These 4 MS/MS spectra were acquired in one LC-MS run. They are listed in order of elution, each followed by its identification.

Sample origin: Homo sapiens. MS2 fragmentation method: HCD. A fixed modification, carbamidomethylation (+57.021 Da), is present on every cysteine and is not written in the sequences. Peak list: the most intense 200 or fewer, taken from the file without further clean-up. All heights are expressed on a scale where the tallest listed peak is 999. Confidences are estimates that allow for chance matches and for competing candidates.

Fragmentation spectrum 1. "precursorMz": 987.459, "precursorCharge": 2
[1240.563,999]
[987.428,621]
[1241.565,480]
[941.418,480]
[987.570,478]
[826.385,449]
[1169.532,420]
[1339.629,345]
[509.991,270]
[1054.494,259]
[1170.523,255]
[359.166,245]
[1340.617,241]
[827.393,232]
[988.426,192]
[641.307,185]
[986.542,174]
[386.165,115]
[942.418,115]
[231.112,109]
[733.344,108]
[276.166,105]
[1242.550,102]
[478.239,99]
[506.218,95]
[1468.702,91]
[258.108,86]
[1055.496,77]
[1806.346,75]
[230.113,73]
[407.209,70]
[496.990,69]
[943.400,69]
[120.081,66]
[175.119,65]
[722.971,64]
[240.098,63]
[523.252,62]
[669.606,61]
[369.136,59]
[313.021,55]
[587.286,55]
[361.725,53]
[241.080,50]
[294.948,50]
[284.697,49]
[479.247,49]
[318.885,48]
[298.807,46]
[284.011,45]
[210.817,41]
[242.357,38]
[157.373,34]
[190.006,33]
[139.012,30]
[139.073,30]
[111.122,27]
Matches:
* FTQEQVADIDGQYAMTR with an M+1 precursor [90%]
Peak annotations:
| m/z | ion |
|---|---|
| 175.119 | y1 |
| 276.166 | y2 |
| 407.209 | y3 |
| 478.239 | y4 |
| 641.307 | y5 |
| 826.385 | y7 |
| 941.418 | y8 |
| 1054.494 | y9 |
| 1169.532 | y10 |
| 1240.563 | y11 |
| 1339.629 | y12 |
| 506.218 | b4 |
| 733.344 | b6 |
| 231.112 | b2-H2O |
| 359.166 | b3-H2O |
| 230.113 | int. TQ |
| 240.098 | int. QE-H2O |
| 258.108 | int. QE |
| 386.165 | int. QEQ |
| 120.081 | Imm-F |
| 479.247 | y4 13C |
| 827.393 | y7 13C |
| 942.418 | y8 13C |
| 1055.496 | y9 13C |
| 1241.565 | y11 13C |

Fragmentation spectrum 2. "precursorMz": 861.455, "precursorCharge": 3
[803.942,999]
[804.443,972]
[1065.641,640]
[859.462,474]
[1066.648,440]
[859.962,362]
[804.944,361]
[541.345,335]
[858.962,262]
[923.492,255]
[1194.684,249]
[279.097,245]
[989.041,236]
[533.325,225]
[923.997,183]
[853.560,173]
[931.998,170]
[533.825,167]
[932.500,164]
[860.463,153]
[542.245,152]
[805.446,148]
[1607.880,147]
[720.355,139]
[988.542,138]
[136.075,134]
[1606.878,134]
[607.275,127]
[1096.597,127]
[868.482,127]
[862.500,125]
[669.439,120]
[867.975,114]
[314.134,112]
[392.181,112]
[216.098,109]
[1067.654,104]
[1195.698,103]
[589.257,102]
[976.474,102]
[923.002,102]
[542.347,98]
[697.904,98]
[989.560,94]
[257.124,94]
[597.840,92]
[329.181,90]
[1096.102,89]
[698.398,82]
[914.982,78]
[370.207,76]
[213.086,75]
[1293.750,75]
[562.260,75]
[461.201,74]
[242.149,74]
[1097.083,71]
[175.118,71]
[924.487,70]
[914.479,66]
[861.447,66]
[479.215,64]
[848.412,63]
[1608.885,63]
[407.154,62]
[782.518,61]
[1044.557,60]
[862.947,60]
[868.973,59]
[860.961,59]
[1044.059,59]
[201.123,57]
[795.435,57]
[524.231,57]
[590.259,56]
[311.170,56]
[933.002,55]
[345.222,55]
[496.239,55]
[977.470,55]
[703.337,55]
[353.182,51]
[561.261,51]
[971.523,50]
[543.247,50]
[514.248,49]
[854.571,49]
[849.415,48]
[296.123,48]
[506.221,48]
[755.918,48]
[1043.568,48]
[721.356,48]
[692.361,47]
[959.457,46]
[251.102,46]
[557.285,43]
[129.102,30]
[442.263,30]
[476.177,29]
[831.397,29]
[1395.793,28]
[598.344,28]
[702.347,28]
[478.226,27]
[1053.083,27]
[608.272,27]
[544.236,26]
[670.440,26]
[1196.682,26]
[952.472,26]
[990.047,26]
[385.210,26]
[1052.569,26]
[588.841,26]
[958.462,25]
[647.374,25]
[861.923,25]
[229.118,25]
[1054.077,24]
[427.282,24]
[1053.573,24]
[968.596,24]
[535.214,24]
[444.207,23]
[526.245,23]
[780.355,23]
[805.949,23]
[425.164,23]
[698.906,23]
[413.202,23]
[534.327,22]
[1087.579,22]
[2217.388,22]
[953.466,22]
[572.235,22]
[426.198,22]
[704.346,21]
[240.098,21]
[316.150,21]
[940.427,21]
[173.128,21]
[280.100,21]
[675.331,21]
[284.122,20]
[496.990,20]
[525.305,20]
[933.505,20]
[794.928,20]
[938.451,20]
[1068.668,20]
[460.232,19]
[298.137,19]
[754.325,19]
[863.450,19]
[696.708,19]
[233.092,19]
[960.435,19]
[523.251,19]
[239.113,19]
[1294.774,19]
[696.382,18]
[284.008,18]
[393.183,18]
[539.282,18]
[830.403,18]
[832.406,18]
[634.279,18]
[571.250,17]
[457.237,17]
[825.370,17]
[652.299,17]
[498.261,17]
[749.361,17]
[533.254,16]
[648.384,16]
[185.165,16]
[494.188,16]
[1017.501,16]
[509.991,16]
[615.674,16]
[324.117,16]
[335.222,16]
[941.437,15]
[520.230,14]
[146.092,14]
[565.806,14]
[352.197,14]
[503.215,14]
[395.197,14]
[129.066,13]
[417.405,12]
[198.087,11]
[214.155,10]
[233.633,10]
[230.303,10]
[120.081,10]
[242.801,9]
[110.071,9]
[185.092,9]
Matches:
* YDLSQLQQPDTVEPDAIKPVGIR [99%]
Peak annotations:
| m/z | ion |
|---|---|
| 175.118 | y1 |
| 345.222 | y3 |
| 541.345 | y5 |
| 669.439 | y6 |
| 335.222 | y6²⁺ |
| 782.518 | y7 |
| 853.560 | y8 |
| 427.282 | y8²⁺ |
| 968.596 | y9 |
| 1065.641 | y10 |
| 533.325 | y10²⁺ |
| 1194.684 | y11 |
| 597.840 | y11²⁺ |
| 1293.750 | y12 |
| 647.374 | y12²⁺ |
| 697.904 | y13²⁺ |
| 1606.878 | y15 |
| 803.942 | y15²⁺ |
| 867.975 | y16²⁺ |
| 931.998 | y17²⁺ |
| 988.542 | y18²⁺ |
| 1052.569 | y19²⁺ |
| 279.097 | b2 |
| 392.181 | b3 |
| 479.215 | b4 |
| 607.275 | b5 |
| 720.355 | b6 |
| 848.412 | b7 |
| 976.474 | b8 |
| 588.841 | y11-H2O²⁺ |
| 794.928 | y15-H2O²⁺ |
| 795.435 | y15-NH3²⁺ |
| 858.962 | y16-H2O²⁺ |
| 859.462 | y16-NH3²⁺ |
| 923.002 | y17-H2O²⁺ |
| 923.492 | y17-NH3²⁺ |
| 1043.568 | y19-H2O²⁺ |
| 1087.579 | y20-NH3²⁺ |
| 461.201 | b4-H2O |
| 589.257 | b5-H2O |
| 702.347 | b6-H2O |
| 703.337 | b6-NH3 |
| 830.403 | b7-H2O |
| 958.462 | b8-H2O |
| 251.102 | a2 |
| 692.361 | a6 |
| 861.447 | precursor³⁺ |
| 173.128 | int. LS-CO |
| 185.092 | int. PD-CO |
| 198.087 | int. SQ-H2O |
| 201.123 | int. LS |
| 213.086 | int. PD |
| 214.155 | int. QL-CO |
| 216.098 | int. SQ |
| 229.118 | int. DL |
| 242.149 | int. QL |
| 257.124 | int. QQ |
| 284.122 | int. PDA |
| 296.123 | int. PDT-H2O |
| 298.137 | int. DLS-H2O |
| 311.170 | int. LSQ-H2O |
| 314.134 | int. PDT |
| 316.150 | int. DLS |
| 329.181 | int. LSQ |
| 370.207 | int. QLQ |
| 413.202 | int. PDTV |
| 442.263 | int. LSQL |
| 444.207 | int. DLSQ |
| 457.237 | int. SQLQ |
| 525.305 | int. PDAIK |
| 542.245 | int. PDTVE |
| 136.075 | Imm-Y |
| 280.100 | b2 13C |
| 393.183 | b3 13C |
| 533.825 | y10²⁺ 13C |
| 534.327 | y10²⁺ 13C2 |
| 542.347 | y5 13C |
| 543.247 | int. PDTVE 13C |
| 590.259 | b5-H2O 13C |
| 598.344 | y11²⁺ 13C |
| 670.440 | y6 13C |
| 704.346 | b6-NH3 13C |
| 721.356 | b6 13C |
| 804.443 | y15²⁺ 13C |
| 804.944 | y15²⁺ 13C2 |
| 805.446 | y15²⁺ 13C3 |
| 849.415 | b7 13C |
| 859.962 | y16-NH3²⁺ 13C |
| 860.463 | y16-NH3²⁺ 13C2 |
| 860.961 | y16-NH3²⁺ 13C3 |
| 868.482 | y16²⁺ 13C |
| 923.997 | y17-NH3²⁺ 13C |
| 932.500 | y17²⁺ 13C |
| 933.002 | y17²⁺ 13C2 |
| 933.505 | y17²⁺ 13C3 |
| 977.470 | b8 13C |
| 989.041 | y18²⁺ 13C |
| 1066.648 | y10 13C |
| 1067.654 | y10 13C2 |
| 1195.698 | y11 13C |
| 1607.880 | y15 13C |
| 1608.885 | y15 13C2 |

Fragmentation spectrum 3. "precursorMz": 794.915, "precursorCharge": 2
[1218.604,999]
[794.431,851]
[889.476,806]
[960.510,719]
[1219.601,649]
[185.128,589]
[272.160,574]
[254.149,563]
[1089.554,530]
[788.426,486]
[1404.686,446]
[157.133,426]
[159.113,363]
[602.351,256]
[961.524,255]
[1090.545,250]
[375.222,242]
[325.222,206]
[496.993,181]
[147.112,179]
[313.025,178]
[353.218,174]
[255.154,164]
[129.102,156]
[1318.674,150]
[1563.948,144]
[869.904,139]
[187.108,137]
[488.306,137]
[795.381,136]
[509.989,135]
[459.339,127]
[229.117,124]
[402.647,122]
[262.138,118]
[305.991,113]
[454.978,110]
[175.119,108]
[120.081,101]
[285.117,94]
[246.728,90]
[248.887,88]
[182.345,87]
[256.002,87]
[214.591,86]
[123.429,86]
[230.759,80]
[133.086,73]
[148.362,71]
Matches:
* LASVEEATWNLLDK [99%]
Peak annotations:
| m/z | ion |
|---|---|
| 147.112 | y1 |
| 262.138 | y2 |
| 375.222 | y3 |
| 488.306 | y4 |
| 602.351 | y5 |
| 788.426 | y6 |
| 889.476 | y7 |
| 960.510 | y8 |
| 1089.554 | y9 |
| 1218.604 | y10 |
| 1404.686 | y12 |
| 185.128 | b2 |
| 272.160 | b3 |
| 129.102 | y1-H2O |
| 254.149 | b3-H2O |
| 353.218 | b4-H2O |
| 157.133 | a2 |
| 159.113 | int. SV-CO |
| 187.108 | int. SV |
| 229.117 | int. VE |
| 255.154 | b3-H2O 13C |
| 1219.601 | y10 13C |

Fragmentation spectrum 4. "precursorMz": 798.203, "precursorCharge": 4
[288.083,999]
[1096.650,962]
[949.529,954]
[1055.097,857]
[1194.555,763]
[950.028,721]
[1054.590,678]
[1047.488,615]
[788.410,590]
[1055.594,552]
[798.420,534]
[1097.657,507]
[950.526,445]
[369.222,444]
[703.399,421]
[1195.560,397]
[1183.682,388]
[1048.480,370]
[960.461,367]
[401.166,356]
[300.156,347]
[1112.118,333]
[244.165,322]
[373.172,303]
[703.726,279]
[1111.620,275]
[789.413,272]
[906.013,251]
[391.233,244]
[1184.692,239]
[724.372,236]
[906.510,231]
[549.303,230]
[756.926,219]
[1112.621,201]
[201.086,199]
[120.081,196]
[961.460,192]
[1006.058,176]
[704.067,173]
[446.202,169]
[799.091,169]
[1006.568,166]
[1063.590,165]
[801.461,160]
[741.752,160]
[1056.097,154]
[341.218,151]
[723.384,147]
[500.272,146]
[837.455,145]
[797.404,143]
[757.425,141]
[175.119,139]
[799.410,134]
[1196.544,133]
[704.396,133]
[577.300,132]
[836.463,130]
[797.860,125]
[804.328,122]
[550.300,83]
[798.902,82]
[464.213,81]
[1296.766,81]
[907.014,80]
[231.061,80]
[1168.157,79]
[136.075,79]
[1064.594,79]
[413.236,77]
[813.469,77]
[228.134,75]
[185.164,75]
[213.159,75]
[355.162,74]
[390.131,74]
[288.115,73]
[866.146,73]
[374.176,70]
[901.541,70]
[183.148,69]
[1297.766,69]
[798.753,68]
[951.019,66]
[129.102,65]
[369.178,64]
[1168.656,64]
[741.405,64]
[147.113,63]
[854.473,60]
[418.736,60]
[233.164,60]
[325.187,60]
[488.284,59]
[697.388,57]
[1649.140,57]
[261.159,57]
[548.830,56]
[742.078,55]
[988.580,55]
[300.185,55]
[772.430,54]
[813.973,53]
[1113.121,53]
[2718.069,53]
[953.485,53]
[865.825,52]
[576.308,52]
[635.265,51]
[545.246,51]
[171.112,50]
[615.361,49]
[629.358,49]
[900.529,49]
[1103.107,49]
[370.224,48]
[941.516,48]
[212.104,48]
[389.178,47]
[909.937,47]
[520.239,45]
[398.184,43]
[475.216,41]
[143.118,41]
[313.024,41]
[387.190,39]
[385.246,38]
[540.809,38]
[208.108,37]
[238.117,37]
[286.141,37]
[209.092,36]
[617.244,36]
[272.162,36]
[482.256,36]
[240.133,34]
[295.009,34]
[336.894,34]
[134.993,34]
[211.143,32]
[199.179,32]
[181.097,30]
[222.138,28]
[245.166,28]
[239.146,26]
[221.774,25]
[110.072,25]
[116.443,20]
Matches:
* QPPTGIFIINPISGQLSVTKPLDREQIAR with an M+1 precursor [90%]
Peak annotations:
| m/z | ion |
|---|---|
| 175.119 | y1 |
| 772.430 | y6 |
| 549.303 | y9²⁺ |
| 756.926 | y13²⁺ |
| 813.469 | y14²⁺ |
| 906.013 | y16²⁺ |
| 949.529 | y17²⁺ |
| 1006.058 | y18²⁺ |
| 1054.590 | y19²⁺ |
| 703.399 | y19³⁺ |
| 1111.620 | y20²⁺ |
| 1168.157 | y21²⁺ |
| 865.825 | y23³⁺ |
| 988.580 | y27³⁺ |
| 741.405 | b7 |
| 854.473 | b8 |
| 300.156 | y5-NH3²⁺ |
| 1103.107 | y20-NH3²⁺ |
| 208.108 | b2-H2O |
| 209.092 | b2-NH3 |
| 464.213 | b5-NH3 |
| 576.308 | b6-H2O |
| 577.300 | b6-NH3 |
| 723.384 | b7-H2O |
| 724.372 | b7-NH3 |
| 836.463 | b8-H2O |
| 837.455 | b8-NH3 |
| 1063.590 | b10-H2O |
| 272.162 | int. TGI |
| 325.187 | int. INP |
| 341.218 | int. IIN |
| 488.284 | int. FIIN |
| 120.081 | Imm-F |
| 757.425 | y13²⁺ 13C |
| 813.973 | y14²⁺ 13C |
| 906.510 | y16²⁺ 13C |
| 907.014 | y16²⁺ 13C2 |
| 950.028 | y17²⁺ 13C |
| 950.526 | y17²⁺ 13C2 |
| 951.019 | y17²⁺ 13C3 |
| 1006.568 | y18²⁺ 13C |
| 1055.097 | y19²⁺ 13C |
| 1055.594 | y19²⁺ 13C2 |
| 1056.097 | y19²⁺ 13C3 |
| 1064.594 | b10-H2O 13C |
| 1112.118 | y20²⁺ 13C |
| 1112.621 | y20²⁺ 13C2 |
| 1113.121 | y20²⁺ 13C3 |
| 1168.656 | y21²⁺ 13C |